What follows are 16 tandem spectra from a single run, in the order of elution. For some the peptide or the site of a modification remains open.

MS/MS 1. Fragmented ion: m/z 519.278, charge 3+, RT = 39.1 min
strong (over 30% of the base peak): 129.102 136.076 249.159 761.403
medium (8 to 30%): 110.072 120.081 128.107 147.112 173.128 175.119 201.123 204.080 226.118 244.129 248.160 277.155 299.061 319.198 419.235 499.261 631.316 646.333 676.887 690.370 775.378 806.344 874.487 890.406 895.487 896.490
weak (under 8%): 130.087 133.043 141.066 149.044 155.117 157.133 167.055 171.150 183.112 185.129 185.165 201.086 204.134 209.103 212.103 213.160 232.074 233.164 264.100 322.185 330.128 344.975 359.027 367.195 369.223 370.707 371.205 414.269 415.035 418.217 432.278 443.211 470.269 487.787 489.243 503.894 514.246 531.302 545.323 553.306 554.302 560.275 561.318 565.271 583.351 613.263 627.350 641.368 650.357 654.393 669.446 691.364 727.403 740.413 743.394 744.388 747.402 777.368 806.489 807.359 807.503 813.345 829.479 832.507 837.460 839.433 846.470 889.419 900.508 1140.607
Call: no peptide assigned

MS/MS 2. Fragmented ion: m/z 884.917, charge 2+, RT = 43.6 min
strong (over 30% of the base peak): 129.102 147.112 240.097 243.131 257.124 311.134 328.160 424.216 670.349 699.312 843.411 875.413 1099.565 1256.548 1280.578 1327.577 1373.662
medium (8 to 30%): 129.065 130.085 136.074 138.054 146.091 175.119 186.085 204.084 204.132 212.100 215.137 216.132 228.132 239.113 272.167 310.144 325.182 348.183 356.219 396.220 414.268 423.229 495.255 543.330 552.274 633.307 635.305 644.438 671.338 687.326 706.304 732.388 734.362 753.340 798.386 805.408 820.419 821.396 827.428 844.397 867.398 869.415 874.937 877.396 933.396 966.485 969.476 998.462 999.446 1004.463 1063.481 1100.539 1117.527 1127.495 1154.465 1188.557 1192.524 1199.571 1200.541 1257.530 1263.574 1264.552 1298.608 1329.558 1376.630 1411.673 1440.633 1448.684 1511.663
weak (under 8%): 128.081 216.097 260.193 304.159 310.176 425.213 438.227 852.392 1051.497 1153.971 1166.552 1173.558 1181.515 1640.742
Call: QQALAEEEAVM[Oxidation]NQYK via the M+1 peak [very high]
Mods: oxidation on M11
Ions assigned:
311.134	b3-NH3+
129.102	y1-H2O+
257.124	b2+
240.097	b2-NH3+
875.413	parent-H2O++
424.216	b4-NH3+
1256.548	y10+
1327.577	y11+
147.112	y1+
328.160	b3+
699.312	y5+
1127.495	y9+
239.113	b2-H2O+
495.255	b5-NH3+
998.462	y8+
869.415	y7+
1263.574	y11-CH4SO+
552.274	y4+
798.386	y6+
423.229	b4-H2O+
136.074	imm(Y)
130.085	y1-NH3+
1440.633	b13-H2O+
753.340	b7-NH3+
1051.497	b10-H2O+
438.227	y3+
310.176	y2+
852.392	y7-NH3+

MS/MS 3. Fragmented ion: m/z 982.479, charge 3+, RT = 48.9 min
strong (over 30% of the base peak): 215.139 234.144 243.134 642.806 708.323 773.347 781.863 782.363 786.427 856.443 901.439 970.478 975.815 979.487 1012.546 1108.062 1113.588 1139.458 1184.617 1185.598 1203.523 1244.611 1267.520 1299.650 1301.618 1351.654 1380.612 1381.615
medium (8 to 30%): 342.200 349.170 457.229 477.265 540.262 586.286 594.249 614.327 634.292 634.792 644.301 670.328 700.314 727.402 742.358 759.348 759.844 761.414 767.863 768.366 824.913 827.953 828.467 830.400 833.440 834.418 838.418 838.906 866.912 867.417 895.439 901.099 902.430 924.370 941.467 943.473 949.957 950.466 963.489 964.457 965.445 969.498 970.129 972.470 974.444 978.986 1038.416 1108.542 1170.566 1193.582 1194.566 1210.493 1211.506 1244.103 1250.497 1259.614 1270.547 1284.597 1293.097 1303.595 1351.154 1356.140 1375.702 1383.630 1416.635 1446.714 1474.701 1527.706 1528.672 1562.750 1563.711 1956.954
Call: EIVDTGDEKPVEANFDATGVELHKDSK via the M+2 peak [very high]
Mods: none
Ions assigned:
215.139	a2+
243.134	b2+
1351.654	y25++ isotope
970.478	y18-NH3++
1012.546	y9+
1184.617	y11+
979.487	y18++ isotope
856.443	y7+
1299.650	y12+
1301.618	y24++
1244.611	y23++ isotope
901.439	y25+++ isotope
234.144	y2+
1113.588	y10+
975.815	parent-H2O+++
614.327	y5+
1193.582	y22++
1351.154	y25++
978.986	y18++
1244.103	y23++
727.402	y6+
477.265	y4+
901.099	y25+++
349.170	y3+
457.229	b4+
1293.097	y24-NH3++
540.262	b5-H2O+
1446.714	y13+
342.200	b3+
1956.954	y18+

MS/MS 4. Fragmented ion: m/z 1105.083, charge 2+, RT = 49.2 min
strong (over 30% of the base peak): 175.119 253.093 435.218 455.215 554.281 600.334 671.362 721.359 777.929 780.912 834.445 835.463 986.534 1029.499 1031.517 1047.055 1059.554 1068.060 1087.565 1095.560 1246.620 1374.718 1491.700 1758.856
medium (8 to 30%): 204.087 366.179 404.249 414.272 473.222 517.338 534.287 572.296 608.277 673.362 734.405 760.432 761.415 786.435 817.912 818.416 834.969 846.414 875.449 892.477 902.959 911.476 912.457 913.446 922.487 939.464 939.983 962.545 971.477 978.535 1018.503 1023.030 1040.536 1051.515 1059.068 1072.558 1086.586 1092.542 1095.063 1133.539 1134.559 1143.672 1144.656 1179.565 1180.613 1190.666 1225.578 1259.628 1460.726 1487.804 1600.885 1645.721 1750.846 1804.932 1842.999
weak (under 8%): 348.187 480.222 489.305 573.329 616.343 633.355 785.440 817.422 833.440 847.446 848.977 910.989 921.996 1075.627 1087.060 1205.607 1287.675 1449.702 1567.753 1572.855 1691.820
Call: DHINQLLKLDEENELKEK via the M+1 peak [very high]
Mods: none
Ions assigned:
1095.560	parent-H2O++
721.359	b6+
1047.055	y17++
253.093	b2+
834.445	b7+
1031.517	b17++
1246.620	y10+
1374.718	y11+
366.179	b3+
404.249	y3+
1018.503	y8+
608.277	b5+
1487.804	y12+
1133.539	y9+
846.414	b14++
902.959	b15++
1190.666	b10+
1842.999	y15+
1023.030	b17-NH3++
978.535	y16++
760.432	y6+
1804.932	b15+
517.338	y4+
1600.885	y13+
962.545	b8+
1075.627	b9+
817.422	b7-NH3+
921.996	y15++
480.222	b4+
1691.820	b14+

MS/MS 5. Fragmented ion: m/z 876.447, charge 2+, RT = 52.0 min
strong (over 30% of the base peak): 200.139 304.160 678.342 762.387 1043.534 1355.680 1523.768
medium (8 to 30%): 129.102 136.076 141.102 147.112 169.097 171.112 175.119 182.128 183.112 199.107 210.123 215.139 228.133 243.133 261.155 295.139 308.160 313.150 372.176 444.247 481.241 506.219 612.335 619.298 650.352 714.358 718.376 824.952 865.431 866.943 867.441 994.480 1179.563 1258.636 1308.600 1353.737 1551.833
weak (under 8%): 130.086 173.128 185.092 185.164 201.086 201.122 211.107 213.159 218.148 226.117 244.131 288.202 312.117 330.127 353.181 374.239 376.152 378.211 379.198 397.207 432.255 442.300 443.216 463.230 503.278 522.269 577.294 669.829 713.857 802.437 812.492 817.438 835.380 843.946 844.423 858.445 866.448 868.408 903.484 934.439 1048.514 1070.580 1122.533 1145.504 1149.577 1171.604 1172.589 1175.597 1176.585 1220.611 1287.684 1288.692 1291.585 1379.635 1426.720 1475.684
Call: QVPAPSQPEVVLSDER via the M+1 peak [high]; or Q[Deamidated]VPAPSQPEVVLSDER [very low]
Deamidation and a 13C precursor both add about 1 Da.
Mods: none
Ions assigned (first sequence):
1043.534	y9+
762.387	y14++
1523.768	y14+
200.139	a2+
678.342	y12++
1355.680	y12+
304.160	y2+
228.133	b2+
867.441	parent-NH3++
313.150	int. PSQ
183.112	int. LS-H2O
866.943	parent-H2O++
295.139	int. PSQ-H2O
210.123	b2-H2O+
175.119	y1+
481.241	int. PAPSQ
169.097	int. PA
308.160	b3-NH3+
619.298	y5+
718.376	y6+
1258.636	y11+
506.219	y4+
141.102	int. PA-CO
714.358	y13++ isotope
1171.604	y10+
713.857	y13++
378.211	b4-H2O+
185.164	int. VL-CO
226.117	int. QP
353.181	int. PAPS
1426.720	y13+
379.198	b4-NH3+
817.438	y7+
669.829	y12-NH3++
185.092	int. PS
173.128	int. LS-CO
522.269	y9++
211.107	b2-NH3+
213.159	int. VL
577.294	y10-H2O++
201.122	int. LS

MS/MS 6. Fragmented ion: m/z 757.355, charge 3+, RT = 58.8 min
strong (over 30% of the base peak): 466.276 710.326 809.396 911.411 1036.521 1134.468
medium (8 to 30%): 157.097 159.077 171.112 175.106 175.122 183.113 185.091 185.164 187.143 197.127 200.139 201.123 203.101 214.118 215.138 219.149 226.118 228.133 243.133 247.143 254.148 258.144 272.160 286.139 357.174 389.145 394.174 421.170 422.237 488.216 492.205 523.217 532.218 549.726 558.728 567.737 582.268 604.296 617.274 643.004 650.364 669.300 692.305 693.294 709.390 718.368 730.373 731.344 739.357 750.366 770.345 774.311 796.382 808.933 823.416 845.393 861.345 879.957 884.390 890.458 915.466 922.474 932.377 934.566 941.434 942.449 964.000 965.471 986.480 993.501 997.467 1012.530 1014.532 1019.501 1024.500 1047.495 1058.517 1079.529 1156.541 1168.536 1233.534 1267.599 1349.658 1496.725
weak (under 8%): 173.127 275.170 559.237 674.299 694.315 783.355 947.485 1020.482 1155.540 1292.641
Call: TTTGKDPC[Carbamidomethyl]DSAVNIVQC[Carbamidomethyl]FQK via the M+1 peak [very high]
Mods: carbamidomethylation on C8 and carbamidomethylation on C17
Ions assigned:
809.396	y6+
1036.521	y8+
710.326	y5+
1134.468	b11+
582.268	y4+
922.474	y7+
203.101	b2+
286.139	b3-H2O+
693.294	y5-NH3+
422.237	y3+
175.106	a2+
604.296	b6+
1019.501	y8-NH3+
558.728	b11-H2O++
567.737	b11++
523.217	b10-H2O++
185.091	b2-H2O+
258.144	y2-NH3+
1233.534	b12+
532.218	b10++
617.274	b12++
275.170	y2+
674.299	b13++

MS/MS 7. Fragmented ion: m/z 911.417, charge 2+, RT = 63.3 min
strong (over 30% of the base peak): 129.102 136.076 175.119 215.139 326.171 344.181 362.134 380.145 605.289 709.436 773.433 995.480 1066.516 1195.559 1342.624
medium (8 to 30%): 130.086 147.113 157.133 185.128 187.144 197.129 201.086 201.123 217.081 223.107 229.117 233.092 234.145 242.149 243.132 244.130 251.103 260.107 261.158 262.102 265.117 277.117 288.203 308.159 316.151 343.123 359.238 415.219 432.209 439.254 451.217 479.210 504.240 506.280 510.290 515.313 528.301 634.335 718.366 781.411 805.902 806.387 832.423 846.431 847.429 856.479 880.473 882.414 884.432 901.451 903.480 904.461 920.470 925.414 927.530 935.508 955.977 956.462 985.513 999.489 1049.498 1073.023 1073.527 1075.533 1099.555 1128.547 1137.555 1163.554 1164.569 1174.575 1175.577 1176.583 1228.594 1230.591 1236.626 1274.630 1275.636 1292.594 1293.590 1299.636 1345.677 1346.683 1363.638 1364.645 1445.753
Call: YSEVFEAYNITNNEK via the M+1 peak [very high]
Mods: none
Ions assigned:
1342.624	y11+
362.134	b3-H2O+
136.076	imm(Y)
605.289	y5+
129.102	y1-H2O+
1066.516	y9+
380.145	b3+
1195.559	y10+
995.480	y8+
832.423	y7+
233.092	b2-H2O+
147.113	y1+
504.240	y4+
1049.498	y9-NH3+
251.103	b2+
316.151	int. SEV
479.210	b4+
451.217	a4+
718.366	y6+
223.107	a2+
130.086	y1-NH3+

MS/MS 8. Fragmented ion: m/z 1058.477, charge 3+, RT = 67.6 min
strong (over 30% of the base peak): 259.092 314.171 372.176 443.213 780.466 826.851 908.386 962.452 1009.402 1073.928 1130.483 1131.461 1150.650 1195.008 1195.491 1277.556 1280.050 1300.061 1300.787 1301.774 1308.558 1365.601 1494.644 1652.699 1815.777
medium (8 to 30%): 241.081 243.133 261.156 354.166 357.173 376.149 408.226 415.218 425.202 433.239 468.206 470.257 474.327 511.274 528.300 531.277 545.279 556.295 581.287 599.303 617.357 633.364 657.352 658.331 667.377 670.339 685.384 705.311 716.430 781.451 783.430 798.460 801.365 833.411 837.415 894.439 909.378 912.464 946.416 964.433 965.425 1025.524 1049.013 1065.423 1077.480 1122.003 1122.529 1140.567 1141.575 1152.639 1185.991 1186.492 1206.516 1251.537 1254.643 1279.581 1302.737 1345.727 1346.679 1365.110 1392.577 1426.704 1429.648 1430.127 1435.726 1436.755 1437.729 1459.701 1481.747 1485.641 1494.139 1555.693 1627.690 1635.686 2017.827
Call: AIEELGGLELESDYPYDAEDEKC[Carbamidomethyl]HFNK via the M+2 peak [very high]
Mods: carbamidomethylation on C23 | From protein: Cysteine proteinase CG12163 (100123649, A0A7M7G8P9) | Protein's organism: Nasonia vitripennis
Ions assigned:
1308.558	y22++
1652.699	y13+
443.213	b4+
1277.556	y10+
1365.601	y23++ isotope
259.092	int. EE
1130.483	y18++
826.851	y13++
314.171	b3+
372.176	int. IEE
908.386	y14++
1195.008	y19++
1280.050	y21++
1815.777	y14+
1009.402	y16++
1300.061	y22-NH3++
962.452	y7+
1073.928	y17++
1494.644	y25++ isotope
1186.492	y19-NH3++
1365.110	y23++
243.133	int. IE
705.311	y5+
670.339	b7+
354.166	int. IEE-H2O
1077.480	y8+
1392.577	y11+
2017.827	y16+
833.411	y6+
528.300	a5+
783.430	b8+
408.226	y3+
1065.423	y17-NH3++
556.295	b5+
1206.516	y9+
261.156	y2+
1429.648	y24++
545.279	y4+
1251.537	y20++
1185.991	y19-H2O++
1485.641	y25-NH3++
415.218	a4+
425.202	b4-H2O+
357.173	int. ELGG
241.081	int. EE-H2O
912.464	b9+
1494.139	y25++
376.149	int. DYP
1635.686	y13-NH3+

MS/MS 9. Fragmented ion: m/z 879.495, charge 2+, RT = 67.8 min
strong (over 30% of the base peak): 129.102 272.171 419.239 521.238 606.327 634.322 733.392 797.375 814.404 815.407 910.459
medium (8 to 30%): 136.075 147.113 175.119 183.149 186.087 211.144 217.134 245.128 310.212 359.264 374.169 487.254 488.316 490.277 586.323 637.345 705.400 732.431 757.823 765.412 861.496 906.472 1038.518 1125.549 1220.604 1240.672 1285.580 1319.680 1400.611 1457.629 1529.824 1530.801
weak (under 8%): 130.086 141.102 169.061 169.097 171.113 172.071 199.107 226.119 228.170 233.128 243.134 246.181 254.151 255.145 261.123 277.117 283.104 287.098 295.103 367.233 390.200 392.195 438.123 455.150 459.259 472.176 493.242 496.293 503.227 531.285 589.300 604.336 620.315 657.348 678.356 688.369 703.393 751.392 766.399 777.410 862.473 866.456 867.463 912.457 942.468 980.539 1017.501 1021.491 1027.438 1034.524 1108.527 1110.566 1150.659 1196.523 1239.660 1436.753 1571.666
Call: VKPIVWQEVFNNGVK via the M+1 peak [high]
Mods: none
Ions assigned:
129.102	y1-H2O+
1220.604	y10+
211.144	b2-NH3+
765.412	y13++
1319.680	y11+
147.113	y1+
1529.824	y13+
906.472	y8+
1034.524	y9+
246.181	y2+
678.356	y6+
130.086	y1-NH3+
228.170	b2+
980.539	b8+
777.410	y7+
1017.501	y9-NH3+
531.285	y5+
1436.753	b12-H2O+

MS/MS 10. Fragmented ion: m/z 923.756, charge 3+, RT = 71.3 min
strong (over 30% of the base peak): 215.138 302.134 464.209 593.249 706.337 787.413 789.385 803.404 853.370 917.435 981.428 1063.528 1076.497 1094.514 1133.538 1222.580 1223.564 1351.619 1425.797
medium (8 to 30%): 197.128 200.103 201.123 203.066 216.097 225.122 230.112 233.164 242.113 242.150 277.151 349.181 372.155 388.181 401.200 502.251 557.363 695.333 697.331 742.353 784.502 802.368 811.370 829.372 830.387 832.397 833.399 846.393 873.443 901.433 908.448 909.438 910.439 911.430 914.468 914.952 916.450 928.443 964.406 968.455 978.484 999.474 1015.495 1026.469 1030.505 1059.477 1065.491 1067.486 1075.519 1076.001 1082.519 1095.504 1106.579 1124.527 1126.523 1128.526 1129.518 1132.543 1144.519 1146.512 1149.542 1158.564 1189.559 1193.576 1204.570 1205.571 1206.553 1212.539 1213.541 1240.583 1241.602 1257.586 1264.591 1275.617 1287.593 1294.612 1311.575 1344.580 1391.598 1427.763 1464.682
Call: SDVVTDTQNEQSLEQIQM[Oxidation]LEDSSR via the M+1 peak [high]; or SDVVTDTQN[Deamidated]EQSLEQIQM[Oxidation]LEDSSR [very low]
Deamidation and a 13C precursor both add about 1 Da.
Mods: oxidation on M18
Ions assigned (first sequence):
302.134	b3+
981.428	y8+
917.435	parent-H2O+++
706.337	y6+
853.370	y7+
593.249	y5+
464.209	y4+
1222.580	y10+
1094.514	y9+
1351.619	y11+
1076.497	y18++
349.181	y3+
401.200	b4+
964.406	y8-NH3+
829.372	b8-NH3+
1205.571	y10-H2O+ isotope
1464.682	y12+
502.251	b5+
1204.570	y10-H2O+
1067.486	y18-H2O++
203.066	b2+
846.393	b8+

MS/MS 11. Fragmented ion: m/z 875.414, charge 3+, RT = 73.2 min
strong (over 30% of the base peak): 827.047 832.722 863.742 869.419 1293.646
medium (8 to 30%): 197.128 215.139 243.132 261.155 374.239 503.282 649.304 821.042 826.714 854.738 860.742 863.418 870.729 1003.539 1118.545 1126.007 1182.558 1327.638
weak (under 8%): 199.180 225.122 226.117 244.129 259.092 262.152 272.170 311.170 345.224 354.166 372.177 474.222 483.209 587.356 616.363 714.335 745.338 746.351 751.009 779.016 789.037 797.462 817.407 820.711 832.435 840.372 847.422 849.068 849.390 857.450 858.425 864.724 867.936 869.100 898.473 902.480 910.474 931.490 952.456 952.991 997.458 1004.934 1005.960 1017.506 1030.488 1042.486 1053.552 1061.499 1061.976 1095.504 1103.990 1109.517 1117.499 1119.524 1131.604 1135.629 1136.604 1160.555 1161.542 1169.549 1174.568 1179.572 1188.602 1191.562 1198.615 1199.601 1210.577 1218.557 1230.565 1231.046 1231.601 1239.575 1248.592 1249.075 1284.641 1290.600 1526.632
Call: not identified

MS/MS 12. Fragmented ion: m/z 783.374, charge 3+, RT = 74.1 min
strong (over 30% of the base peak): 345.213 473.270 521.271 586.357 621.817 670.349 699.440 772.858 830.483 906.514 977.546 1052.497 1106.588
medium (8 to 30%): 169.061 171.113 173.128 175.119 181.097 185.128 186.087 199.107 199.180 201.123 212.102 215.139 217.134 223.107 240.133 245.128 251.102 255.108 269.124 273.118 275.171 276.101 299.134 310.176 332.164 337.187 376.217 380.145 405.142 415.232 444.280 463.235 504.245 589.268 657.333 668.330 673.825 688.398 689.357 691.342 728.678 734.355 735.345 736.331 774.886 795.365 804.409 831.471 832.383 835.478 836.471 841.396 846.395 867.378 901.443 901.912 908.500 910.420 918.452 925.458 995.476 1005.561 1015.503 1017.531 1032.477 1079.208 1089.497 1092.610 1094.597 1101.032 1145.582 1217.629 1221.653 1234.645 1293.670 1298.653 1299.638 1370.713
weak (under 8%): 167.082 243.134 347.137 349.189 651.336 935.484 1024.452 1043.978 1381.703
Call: FPNGLQFPSRN[Deamidated]GNSYFPNYK [high]
Mods: deamidation on N11 | From protein: Uncharacterized protein (100118565, A0A7M6UW47) | Protein's organism: Nasonia vitripennis
Ions assigned:
521.271	y4+
1052.497	y18++
772.858	y13++
734.355	y19+++
995.476	y17++
846.395	y14++
1089.497	y9+
910.420	y15++
217.134	a2+
310.176	y2+
245.128	b2+
504.245	y4-NH3+
901.912	y15-NH3++
269.124	int. PNG
668.330	y5+
832.383	b15-NH3++
657.333	b6+
804.409	b7+
1101.032	y19++
1032.477	y8+
1043.978	y18-NH3++

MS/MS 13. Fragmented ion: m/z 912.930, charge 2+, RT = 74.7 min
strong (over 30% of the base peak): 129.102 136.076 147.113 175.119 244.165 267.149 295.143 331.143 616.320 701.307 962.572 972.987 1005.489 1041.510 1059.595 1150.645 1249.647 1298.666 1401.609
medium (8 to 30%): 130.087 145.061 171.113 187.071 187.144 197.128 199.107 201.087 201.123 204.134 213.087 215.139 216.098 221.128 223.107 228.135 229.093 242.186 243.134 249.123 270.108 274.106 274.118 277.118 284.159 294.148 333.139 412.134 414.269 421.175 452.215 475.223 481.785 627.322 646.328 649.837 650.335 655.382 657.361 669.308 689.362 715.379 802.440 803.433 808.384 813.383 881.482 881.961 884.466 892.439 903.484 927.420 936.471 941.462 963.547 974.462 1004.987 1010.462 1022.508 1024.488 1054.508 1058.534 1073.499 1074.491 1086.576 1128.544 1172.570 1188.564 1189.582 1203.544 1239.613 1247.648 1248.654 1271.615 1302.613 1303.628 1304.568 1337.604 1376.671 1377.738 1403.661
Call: SWFTNFPNDVGQQQR via the M+1 peak [high]
Mods: none
Ions assigned:
1041.510	y9+
175.119	y1+
616.320	y5+
813.383	y7-NH3+
274.118	b2+
1188.564	y10+
927.420	y8-NH3+
1403.661	y12+
1024.488	y9-NH3+
715.379	y6+
1303.628	y11+ isotope
1302.613	y11+

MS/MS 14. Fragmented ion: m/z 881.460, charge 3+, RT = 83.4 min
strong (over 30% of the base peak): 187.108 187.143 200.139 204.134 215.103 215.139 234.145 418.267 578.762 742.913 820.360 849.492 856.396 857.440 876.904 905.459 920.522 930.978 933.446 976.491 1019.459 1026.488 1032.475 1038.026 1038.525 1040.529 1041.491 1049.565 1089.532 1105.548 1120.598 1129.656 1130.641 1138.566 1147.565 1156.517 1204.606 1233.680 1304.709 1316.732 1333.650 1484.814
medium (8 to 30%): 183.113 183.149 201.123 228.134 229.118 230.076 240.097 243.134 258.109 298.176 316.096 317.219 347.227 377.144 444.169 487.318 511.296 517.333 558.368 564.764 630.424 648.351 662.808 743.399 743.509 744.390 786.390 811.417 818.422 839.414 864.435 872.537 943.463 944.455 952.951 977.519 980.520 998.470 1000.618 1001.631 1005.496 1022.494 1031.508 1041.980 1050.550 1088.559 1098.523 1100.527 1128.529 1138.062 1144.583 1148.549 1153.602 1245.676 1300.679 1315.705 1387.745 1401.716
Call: DREPINMYHPAAEDLLESLVLSK via the M+2 peak [high]
Mods: none | From protein: Transmembrane protein 177 (100113831, A0A7M7G3T2) | Protein's organism: Nasonia vitripennis
Ions assigned:
1019.459	b8+
1156.517	b9+
1484.814	y14+
1041.491	b18++
742.913	y14++
578.762	b9++
215.139	y4-NH3++
876.904	b15++
234.145	y2+
820.360	b14++
1032.475	b18-H2O++
1138.566	b20-H2O++
856.396	b7+
933.446	b16++
1316.732	y12+
1147.565	b20++
1001.631	y9+
347.227	y3+
1128.529	a9+
662.808	b11++

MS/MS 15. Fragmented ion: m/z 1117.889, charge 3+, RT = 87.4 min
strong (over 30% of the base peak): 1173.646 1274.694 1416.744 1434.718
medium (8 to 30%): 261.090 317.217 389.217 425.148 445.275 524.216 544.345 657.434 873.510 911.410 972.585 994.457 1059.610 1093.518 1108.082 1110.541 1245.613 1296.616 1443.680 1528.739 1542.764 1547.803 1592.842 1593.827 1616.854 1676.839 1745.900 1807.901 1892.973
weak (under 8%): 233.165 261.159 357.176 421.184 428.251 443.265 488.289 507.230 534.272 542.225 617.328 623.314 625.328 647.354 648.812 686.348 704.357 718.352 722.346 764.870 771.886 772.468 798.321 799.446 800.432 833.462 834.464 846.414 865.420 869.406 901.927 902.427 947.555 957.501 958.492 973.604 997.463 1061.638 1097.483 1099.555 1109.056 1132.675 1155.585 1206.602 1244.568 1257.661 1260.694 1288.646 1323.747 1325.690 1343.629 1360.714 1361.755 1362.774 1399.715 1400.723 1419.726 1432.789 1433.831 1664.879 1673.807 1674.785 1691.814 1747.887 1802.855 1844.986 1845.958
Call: AKPAQEEDQLWFVMELC[Carbamidomethyl]TGGSVTDLVQGLK via the M+2 peak [very high]
Mods: carbamidomethylation on C17
Ions assigned:
1173.646	y12+
1434.718	y14+
1274.694	y13+
873.510	y8+
1110.541	b10+
1296.616	b11+
1093.518	b10-NH3+
1059.610	y10+
1542.764	b13+
1547.803	y15+
445.275	y4+
1443.680	b12+
972.585	y9+
317.217	y3+
544.345	y5+
1807.901	y17+
657.434	y6+
1676.839	y16+
722.346	b12++
357.176	int. DQL
772.468	y7+
771.886	b13++
902.427	b15++ isotope
997.463	b9+
428.251	y4-NH3+
1802.855	b15+
1673.807	b14+
648.812	b11++
901.927	b15++
625.328	b6+
869.406	b8+
507.230	int. FVME
1257.661	y13-NH3+

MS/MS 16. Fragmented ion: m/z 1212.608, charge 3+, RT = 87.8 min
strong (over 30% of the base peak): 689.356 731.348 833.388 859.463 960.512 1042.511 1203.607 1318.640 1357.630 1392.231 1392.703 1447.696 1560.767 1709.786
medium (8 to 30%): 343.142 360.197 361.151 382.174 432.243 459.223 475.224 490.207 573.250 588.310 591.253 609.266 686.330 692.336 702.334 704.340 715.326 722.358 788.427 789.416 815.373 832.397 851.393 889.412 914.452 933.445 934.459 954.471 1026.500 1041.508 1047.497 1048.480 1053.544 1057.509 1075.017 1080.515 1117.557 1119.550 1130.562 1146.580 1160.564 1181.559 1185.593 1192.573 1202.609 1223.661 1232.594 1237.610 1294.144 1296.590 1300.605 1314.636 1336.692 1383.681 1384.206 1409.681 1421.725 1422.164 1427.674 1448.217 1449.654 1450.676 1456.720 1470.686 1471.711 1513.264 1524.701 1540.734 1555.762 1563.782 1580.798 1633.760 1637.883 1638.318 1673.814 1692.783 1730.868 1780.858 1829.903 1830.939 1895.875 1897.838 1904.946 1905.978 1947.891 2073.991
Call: AGMTFTIEPVLSQGKEDVGILEDGWTAVTLDNAR via the M+2 peak [very high]
Mods: none | From protein: Methionine aminopeptidase (100116923, A0A7M7H6X3) | Protein's organism: Nasonia vitripennis
Ions assigned:
1203.607	y11+
1392.231	y26++
960.512	y9+
1447.696	y13+
689.356	y6+
1560.767	y14+
859.463	y8+
1318.640	y12+
833.388	b8-H2O+
788.427	y7+
1730.868	y16+
1456.720	y27++
360.197	y3+
1563.782	y29++
704.340	b7-H2O+
1146.580	y10+
1448.217	y27-NH3++
591.253	b6-H2O+
1383.681	y26-NH3++
588.310	y5+
1513.264	y28++
475.224	y4+
851.393	b8+
1237.610	y23++
1300.605	y12-H2O+
715.326	y13-H2O++
1185.593	y11-H2O+
609.266	b6+
490.207	b5-H2O+
2073.991	y19+
361.151	b4+
1294.144	y24++
722.358	b7+
1047.497	b10+
343.142	b4-H2O+

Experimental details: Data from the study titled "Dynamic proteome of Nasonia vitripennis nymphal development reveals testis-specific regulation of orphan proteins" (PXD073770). The sample was obtained from Nasonia vitripennis. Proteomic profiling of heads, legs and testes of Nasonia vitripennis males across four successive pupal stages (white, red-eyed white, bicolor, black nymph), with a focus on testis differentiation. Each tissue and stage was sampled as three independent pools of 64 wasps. The digesting enzyme was trypsin. MS/MS acquired on Q Exactive HF.